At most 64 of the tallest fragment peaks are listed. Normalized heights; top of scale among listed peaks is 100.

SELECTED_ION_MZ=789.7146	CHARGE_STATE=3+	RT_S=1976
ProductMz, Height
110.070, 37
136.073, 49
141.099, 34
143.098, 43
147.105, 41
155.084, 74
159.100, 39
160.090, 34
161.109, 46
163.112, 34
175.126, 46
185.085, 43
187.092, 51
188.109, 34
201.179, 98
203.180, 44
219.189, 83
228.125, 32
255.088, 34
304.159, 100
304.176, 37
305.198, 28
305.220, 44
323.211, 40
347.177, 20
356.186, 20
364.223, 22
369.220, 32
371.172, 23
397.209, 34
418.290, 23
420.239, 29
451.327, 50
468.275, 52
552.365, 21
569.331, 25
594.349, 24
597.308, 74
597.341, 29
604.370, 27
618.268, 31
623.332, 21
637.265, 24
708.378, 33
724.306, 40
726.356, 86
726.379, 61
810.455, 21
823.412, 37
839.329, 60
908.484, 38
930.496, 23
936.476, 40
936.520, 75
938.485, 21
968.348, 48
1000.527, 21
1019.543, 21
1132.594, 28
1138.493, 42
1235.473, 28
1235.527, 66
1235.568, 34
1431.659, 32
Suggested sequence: [+304.2054]-YEEPLPVPGLEDSSMDER
Reliability: 0.99
Could also be: -
Modified residues: an iTRAQ 8-plex tag on the N-terminus | Molecular formula: C95[13C]7H159N24[15N]O37S | Matched intensity: 29% | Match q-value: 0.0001 | Measured neutral mass: 2366.122 Da | Order not shown by the fragments: P6-V7, P8-L10, S14-D16, E17-R18
Assigned peaks: [(304.159, "y2"), (726.356, "b3"), (597.308, "b2"), (1235.527, "y11"), (839.329, "y7"), (468.275, "b1"), (136.073, "Imm-Y"), (968.348, "y8"), (724.306, "y6"), (823.412, "b4"), (397.209, "int. PGLE"), (1431.659, "y13"), (618.268, "y11^2"), (569.331, "a2"), (637.265, "y5")]

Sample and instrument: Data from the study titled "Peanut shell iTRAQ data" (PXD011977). The sample comes from Arachis hypogaea. Sample details: run type: fraction series; material: shell; extract: high-pH reversed-phase peptide fraction; itraq channels: mixed treatment conditions. The digesting enzyme was trypsin. The peptides were measured on TripleTOF 5600.